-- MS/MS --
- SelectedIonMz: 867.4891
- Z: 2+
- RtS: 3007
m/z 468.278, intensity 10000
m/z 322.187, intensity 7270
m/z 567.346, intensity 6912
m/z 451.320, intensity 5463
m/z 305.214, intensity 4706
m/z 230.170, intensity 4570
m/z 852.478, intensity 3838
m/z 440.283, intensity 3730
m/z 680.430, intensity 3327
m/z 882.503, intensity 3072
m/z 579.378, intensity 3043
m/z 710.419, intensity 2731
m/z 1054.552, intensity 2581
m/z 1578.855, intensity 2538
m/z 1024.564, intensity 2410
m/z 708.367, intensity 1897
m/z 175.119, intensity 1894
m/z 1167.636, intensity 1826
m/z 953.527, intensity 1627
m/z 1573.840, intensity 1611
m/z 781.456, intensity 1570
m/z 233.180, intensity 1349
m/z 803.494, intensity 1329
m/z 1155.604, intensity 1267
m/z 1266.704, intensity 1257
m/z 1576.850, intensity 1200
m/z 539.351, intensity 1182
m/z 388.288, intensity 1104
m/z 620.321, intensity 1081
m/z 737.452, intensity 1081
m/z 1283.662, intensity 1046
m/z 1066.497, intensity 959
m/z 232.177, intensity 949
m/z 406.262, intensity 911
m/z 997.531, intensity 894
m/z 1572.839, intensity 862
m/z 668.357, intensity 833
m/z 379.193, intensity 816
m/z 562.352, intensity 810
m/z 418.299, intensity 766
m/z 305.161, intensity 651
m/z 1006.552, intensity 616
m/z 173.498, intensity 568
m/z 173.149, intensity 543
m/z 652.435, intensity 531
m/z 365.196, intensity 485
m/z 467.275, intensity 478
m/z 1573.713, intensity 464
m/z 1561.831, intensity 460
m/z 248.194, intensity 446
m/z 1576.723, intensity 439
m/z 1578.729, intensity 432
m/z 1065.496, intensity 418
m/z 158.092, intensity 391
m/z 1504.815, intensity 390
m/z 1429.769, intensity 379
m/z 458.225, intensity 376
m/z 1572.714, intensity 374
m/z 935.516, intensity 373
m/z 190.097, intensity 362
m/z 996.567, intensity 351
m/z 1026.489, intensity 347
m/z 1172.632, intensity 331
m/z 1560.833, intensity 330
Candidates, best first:
1) [TMTpro]-YVLGDTAMQK[TMTpro] | 0.99
Theoretical neutral mass: 1732.9679 Da
Explained intensity: 62%
Bonds covered: 9 of 9
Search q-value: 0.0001
Order taken from the database: none
Labelled peaks: 305.214 -> cleaved tag | 440.283 -> a1 | 451.320 -> y1 | 468.278 -> b1 | 539.351 -> a2 | 562.352 -> y2-NH3 | 567.346 -> b2 | 579.378 -> y2 | 652.435 -> a3 | 680.430 -> b3 | 710.419 -> y3 | 737.452 -> b4 | 781.456 -> y4 | 852.478 -> b5 | 882.503 -> y5 | 935.516 -> b6-H2O | 953.527 -> b6 | 996.567 -> a7 | 997.531 -> y6 | 1006.552 -> b7-H2O | 1024.564 -> b7 | 1054.552 -> y7 | 1155.604 -> b8 | 1167.636 -> y8 | 1266.704 -> y9 | 1283.662 -> b9

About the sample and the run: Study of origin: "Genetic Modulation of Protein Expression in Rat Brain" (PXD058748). The sample is from Rattus norvegicus. The sample: material: whole brain. Digestion was done with trypsin. Spectra were acquired by HCD fragmentation; the instrument was Orbitrap Fusion.